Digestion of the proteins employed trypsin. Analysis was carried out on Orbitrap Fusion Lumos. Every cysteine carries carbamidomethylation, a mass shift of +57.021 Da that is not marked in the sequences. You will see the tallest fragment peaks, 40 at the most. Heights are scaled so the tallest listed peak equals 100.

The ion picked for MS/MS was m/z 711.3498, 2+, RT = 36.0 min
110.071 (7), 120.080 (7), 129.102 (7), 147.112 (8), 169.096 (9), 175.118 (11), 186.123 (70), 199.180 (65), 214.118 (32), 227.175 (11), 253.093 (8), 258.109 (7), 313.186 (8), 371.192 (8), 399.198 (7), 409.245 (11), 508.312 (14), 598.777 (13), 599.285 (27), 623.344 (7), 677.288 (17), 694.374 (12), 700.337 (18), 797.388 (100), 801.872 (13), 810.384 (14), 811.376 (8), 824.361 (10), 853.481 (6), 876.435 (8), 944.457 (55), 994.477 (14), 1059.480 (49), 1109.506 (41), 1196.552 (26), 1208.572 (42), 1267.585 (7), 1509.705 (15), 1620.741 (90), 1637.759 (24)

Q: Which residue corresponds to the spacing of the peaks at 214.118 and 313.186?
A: The spacing comes out at 99.068. That corresponds to valine (V), residue mass 99.068.

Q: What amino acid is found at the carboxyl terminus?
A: Lysine [K].

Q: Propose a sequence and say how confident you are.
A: NVVDDNAADVYVK
Assignment confidence: confident

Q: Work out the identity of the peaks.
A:
129.102 y1-H2O
147.112 y1
186.123 a2
214.118 b2
258.109 internal-AAD
313.186 b3
409.245 y3
508.312 y4
623.344 y5
694.374 y6
994.477 y9
1109.506 y10
1208.572 y11

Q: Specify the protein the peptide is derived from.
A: Cysteine synthase (cysK, P63870), residues 23 to 35.

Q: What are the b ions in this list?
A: b2 and b3.

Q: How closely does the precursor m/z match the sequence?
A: theoretical_mz=711.3490; error=+1.1 ppm.

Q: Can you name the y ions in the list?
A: y1, y3, y4, y5, y6, y9, y10 and y11.